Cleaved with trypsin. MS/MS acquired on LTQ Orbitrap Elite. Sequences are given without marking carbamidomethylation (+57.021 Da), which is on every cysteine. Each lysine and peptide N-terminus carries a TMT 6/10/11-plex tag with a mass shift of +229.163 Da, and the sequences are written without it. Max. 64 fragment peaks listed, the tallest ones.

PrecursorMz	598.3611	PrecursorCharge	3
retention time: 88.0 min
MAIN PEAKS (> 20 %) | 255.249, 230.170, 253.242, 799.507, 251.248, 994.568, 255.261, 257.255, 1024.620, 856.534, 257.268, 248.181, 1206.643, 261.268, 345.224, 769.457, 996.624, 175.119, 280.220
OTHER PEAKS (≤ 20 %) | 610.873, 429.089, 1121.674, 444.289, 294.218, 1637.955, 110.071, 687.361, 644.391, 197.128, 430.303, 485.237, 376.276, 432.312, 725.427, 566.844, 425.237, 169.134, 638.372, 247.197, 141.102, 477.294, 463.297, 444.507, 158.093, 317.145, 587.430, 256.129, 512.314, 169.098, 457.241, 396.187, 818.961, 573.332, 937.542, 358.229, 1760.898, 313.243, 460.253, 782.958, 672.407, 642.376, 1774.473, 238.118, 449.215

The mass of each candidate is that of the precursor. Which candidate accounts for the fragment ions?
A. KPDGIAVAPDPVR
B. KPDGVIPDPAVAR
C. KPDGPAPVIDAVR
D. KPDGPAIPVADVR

KPDGPAPVIDAVR, option C.

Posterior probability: 99%
Annotation: y_1 = 175.12 | y_3 = 345.22 | y_4 = 460.25 | y_5 = 573.33 | y_6 = 672.41 | y_7 = 769.46 | y_9 = 937.54 | y_10 = 994.57 | y_12 = 1206.64 | b_1 = 587.43 | b_1++ = 294.22 | b_3 = 799.51 | b_4 = 856.53 | b_5++ = 477.29 | b_6 = 1024.62 | b_7 = 1121.67 | b_8++ = 610.87 | y_1-NH3 = 158.09 | a_6 = 996.62 | PVID internal = 425.24 | cleaved tag = 230.17